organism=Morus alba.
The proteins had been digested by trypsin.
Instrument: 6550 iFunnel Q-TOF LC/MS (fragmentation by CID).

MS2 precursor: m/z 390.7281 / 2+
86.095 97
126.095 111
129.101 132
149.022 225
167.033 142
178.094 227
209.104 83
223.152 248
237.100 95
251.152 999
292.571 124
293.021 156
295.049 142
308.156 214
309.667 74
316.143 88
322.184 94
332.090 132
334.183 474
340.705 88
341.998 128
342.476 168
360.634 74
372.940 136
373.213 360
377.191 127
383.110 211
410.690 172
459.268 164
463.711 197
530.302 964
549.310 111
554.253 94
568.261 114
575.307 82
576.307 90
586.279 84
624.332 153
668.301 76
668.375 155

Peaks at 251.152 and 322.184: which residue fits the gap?
Gap 71.032: alanine (A), residue mass 71.037.

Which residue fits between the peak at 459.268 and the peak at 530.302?
The residue mass of alanine (A) is 71.037, which matches the gap of 71.034.

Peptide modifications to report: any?
Negative.

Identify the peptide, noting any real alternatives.
LHAQVGR, probable, 90%

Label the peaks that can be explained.
  86.095 Imm-L/I
  209.104 HA internal
  223.152 a2
  251.152 b2
  322.184 b3
  334.183 y6++
  459.268 y4
  530.302 y5
  549.310 b5

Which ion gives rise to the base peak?
m/z: 251.152 | Ion: b2 | Description: the first 2 residues (LH), charge 1+

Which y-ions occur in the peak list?
y4, y5 and y6.